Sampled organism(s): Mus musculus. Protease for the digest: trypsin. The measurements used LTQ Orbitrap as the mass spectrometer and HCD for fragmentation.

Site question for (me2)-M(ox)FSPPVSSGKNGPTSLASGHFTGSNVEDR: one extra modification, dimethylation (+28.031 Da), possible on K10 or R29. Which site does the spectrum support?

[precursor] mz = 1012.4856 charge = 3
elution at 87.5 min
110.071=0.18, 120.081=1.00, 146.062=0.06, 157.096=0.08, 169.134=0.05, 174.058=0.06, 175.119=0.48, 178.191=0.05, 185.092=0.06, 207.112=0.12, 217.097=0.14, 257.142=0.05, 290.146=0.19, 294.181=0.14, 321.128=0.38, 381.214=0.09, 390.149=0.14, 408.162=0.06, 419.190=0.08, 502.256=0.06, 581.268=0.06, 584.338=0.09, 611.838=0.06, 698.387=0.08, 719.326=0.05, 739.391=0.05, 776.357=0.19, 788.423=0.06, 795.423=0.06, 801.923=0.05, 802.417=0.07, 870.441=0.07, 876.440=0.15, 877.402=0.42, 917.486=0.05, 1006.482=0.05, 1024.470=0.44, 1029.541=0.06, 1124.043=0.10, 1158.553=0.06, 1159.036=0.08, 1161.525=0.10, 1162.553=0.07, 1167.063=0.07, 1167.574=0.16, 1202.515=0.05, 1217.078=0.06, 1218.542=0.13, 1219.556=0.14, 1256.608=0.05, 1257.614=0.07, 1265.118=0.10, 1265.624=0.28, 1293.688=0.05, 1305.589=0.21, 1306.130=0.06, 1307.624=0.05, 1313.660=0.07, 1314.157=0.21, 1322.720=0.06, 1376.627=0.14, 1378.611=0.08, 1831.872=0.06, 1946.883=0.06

The observation of y1 at 175.119, y9 at 1024.470 and y12 at 1305.589 is consistent with K10 and inconsistent with R29. Modified at K10: (me2)-M(ox)FSPPVSSGK(me2)NGPTSLASGHFTGSNVEDR.

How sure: high
Fragment annotation:
| m/z | ion |
|---|---|
| 120.081 | F immonium |
| 175.119 | y1 |
| 1024.470 | y9 |
| 877.402 | b8 |
| 1265.624 | y25^2 isotope |
| 1305.589 | y12 |
| 290.146 | y2 |
| 776.357 | y7 |
| 110.071 | H immonium |
| 1167.574 | y23^2 isotope |
| 294.181 | internal PPV |
| 1376.627 | y13 |
| 1219.556 | y11 isotope |
| 1218.542 | y11 |
| 1265.118 | y25^2 |
| 1161.525 | y10 |
| 584.338 | internal PVSSGK(me2) |
| 381.214 | internal SPPV |
| 157.096 | internal SP-CO |
| 419.190 | y3 |
| 1313.660 | y26^2 |
| 870.441 | b9-CH4SO |
| 1167.063 | y23^2 |
| 1831.872 | y18 |
| 185.092 | internal SP |
| 1158.553 | y23-NH3^2 |
| 581.268 | y10^2 |
| 1006.482 | b20^2 |
| 1256.608 | y25-NH3^2 |
| 719.326 | y6 |